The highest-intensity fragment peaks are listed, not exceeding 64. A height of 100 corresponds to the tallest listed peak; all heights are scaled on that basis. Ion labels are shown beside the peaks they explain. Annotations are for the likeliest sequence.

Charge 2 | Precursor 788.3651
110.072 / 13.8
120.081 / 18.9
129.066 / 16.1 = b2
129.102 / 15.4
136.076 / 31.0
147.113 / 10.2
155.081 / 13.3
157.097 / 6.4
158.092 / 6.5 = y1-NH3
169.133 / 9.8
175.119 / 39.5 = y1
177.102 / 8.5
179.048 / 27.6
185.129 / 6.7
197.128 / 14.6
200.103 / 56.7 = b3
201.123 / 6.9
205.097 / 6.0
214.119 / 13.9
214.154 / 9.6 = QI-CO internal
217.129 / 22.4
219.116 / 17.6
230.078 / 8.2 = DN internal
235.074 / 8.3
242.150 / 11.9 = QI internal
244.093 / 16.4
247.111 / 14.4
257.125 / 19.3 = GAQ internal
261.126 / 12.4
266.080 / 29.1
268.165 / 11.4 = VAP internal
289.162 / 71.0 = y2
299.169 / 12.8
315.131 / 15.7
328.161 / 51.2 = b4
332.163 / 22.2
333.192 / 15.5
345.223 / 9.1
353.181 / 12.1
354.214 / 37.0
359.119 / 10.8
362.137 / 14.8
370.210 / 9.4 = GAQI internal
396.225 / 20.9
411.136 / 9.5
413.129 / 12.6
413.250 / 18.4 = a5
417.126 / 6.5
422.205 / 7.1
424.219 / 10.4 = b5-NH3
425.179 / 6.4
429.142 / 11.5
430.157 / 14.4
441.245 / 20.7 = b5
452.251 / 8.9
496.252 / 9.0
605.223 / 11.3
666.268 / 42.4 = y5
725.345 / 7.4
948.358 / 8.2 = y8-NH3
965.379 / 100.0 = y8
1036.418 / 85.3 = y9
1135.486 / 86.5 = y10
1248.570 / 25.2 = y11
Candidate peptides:
#1 AGAQIVAPSDMMDNR | very high, 99%
Mods: none; Share of listed intensity explained: 54%; Protein match: Delta-aminolevulinic acid dehydratase (LOC118262986, A0A2H1WWZ8); Location: 165-179; Organism: Spodoptera frugiperda; Measured neutral mass: 1574.716 Da; Stretches of unproven order: A1-G2, P8-D10, M11-D13

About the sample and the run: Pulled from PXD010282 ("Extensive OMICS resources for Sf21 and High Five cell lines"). The study covers Spodoptera frugiperda and Trichoplusia ni. Enzyme used for proteolysis: trypsin. The software merged each recognised isotope cluster into one peak at charge 1.